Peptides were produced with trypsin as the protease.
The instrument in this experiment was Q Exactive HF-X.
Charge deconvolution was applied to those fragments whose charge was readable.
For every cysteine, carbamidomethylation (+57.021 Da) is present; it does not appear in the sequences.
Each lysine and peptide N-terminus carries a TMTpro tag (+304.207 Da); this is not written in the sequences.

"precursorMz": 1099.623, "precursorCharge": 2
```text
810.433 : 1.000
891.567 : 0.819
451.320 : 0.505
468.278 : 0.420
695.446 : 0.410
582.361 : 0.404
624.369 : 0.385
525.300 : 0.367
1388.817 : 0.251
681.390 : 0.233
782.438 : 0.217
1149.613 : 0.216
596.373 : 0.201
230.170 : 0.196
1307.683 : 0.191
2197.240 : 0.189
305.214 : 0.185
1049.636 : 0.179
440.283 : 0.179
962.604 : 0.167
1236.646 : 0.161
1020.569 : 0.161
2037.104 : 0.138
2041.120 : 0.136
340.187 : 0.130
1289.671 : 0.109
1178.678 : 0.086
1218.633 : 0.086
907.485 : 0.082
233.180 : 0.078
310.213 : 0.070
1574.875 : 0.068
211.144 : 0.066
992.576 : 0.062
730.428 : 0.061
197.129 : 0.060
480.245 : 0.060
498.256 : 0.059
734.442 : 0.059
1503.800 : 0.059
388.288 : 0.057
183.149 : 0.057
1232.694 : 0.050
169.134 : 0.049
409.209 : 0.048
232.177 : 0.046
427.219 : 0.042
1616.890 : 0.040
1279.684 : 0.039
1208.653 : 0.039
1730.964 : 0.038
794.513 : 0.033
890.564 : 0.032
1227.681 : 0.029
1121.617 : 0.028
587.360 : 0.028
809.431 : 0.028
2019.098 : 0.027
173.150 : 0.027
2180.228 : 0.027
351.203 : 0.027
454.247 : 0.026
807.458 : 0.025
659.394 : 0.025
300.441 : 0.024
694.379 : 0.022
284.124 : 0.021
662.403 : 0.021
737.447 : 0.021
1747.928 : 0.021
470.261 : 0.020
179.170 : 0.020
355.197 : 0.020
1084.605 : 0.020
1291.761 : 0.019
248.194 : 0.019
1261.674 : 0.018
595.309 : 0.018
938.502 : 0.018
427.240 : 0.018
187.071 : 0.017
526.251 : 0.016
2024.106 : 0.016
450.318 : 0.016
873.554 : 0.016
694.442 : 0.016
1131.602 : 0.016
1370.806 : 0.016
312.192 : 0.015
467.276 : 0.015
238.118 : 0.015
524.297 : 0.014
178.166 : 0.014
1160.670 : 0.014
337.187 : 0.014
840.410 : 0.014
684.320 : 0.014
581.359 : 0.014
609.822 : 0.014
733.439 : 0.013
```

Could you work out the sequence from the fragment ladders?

Precursor m/z 1099.623 at 2+ works out to 2197.231 Da neutral mass.

y fragments, read from the C-terminus, starting with one water and one proton (19.018):
y1 451.320: +432.302 = K(+304.21)
y2 582.361: +131.041 = M
y3 695.446: +113.085 = L/I
y4 794.513: +99.067 = V
y5 891.567: +97.054 = P
y6 962.604: +71.037 = A
y7 1049.636: +87.032 = S
y8 1178.678: +129.042 = E
y9 1291.761: +113.083 = L/I
y10 1388.817: +97.056 = P
y12 1574.875: +186.058 = possibly A + D, or E + G
y 1730.964: +156.089 = possibly R, or G + V
Gap between the last y ion and the whole peptide (MH+): 467.27 = Y with the terminal +304.21

b series | from N-terminus | start H+ (1.007):
b1 468.278: +467.271 = Y with the terminal +304.21
b2 525.300: +57.022 = G
b3 624.369: +99.069 = V
b4 681.390: +57.021 = G
b5 810.433: +129.043 = E
b6 907.485: +97.052 = P
b7 1020.569: +113.084 = L/I
b8 1149.613: +129.044 = E
b9 1236.646: +87.033 = S
b10 1307.683: +71.037 = A
b12 1503.800: +196.117 = possibly P + V
b13 1616.890: +113.090 = L/I
b14 1747.928: +131.038 = M
MH+ minus water minus the last b ion: 432.30 = K(+304.21)

Match: YGVGEPLESAPVLMK, calculated mass 2197.231 Da. The mass differences alone cannot distinguish L from I.

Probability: 99%
Interpreted peaks: 169.13 -> internal PV-CO; 183.15 -> internal PL-CO; 187.07 -> internal GE; 197.13 -> internal PV; 211.14 -> internal PL; 284.12 -> internal GEP; 305.21 -> whole tag; 310.21 -> internal PVL; 340.19 -> internal EPL; 355.20 -> internal SAPV; 427.22 -> internal PLES; 440.28 -> a1+; 451.32 -> y1+; 468.28 -> b1+; 498.26 -> internal PLESA; 525.30 -> b2+; 582.36 -> y2+; 595.31 -> internal PLESAP; 596.37 -> a3+; 624.37 -> b3+; 681.39 -> b4+; 695.45 -> y3+; 782.44 -> a5+; 794.51 -> y4+; 810.43 -> b5+; 891.57 -> y5+; 907.49 -> b6+; 962.60 -> y6+; 992.58 -> a7+; 1020.57 -> b7+; 1049.64 -> y7+; 1121.62 -> a8+; 1131.60 -> b8-H2O+; 1149.61 -> b8+; 1160.67 -> y8-H2O+; 1178.68 -> y8+; 1208.65 -> a9+; 1218.63 -> b9-H2O+; 1236.65 -> b9+; 1279.68 -> a10+; 1289.67 -> b10-H2O+; 1291.76 -> y9+; 1307.68 -> b10+; 1370.81 -> y10-H2O+; 1388.82 -> y10+; 1503.80 -> b12+; 1574.88 -> y12+; 1616.89 -> b13+; 1730.96 -> y14+; 1747.93 -> b14+